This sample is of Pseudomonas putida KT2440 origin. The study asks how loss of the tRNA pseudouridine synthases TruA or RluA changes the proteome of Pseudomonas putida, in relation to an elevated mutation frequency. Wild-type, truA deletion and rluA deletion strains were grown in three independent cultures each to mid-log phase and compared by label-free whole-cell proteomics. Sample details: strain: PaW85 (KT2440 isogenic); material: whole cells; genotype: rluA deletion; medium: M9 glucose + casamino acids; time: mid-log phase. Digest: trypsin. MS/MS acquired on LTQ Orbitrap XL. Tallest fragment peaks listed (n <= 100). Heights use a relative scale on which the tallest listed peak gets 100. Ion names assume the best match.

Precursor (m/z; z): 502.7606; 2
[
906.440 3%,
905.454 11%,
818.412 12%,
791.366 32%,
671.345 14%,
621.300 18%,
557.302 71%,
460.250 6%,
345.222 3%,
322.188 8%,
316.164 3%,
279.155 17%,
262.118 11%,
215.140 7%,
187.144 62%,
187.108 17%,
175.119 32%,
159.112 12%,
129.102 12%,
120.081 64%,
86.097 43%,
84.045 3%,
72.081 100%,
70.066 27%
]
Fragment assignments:
m/z 175.119: y1
m/z 460.250: y4
m/z 557.302: y5
m/z 279.155: y5++
m/z 671.345: y6
m/z 818.412: y7
m/z 187.108: b2
m/z 316.164: b3-H2O
m/z 159.112: a2
m/z 262.118: internal FN
m/z 70.066: imm(P)
m/z 72.081: imm(V)
m/z 120.081: imm(F)
Top hit: VSFNPAVDR
Conf.: high, 99%
Modifications: none; Theoretical neutral mass: 1003.5087 Da; Precursor mass error: -2.0 ppm; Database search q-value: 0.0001; Protein match: Bis(5'-nucleosyl)-tetraphosphatase, symmetrical (apaH, Q88QT8); Order taken from the database: V1-S2, A6-D8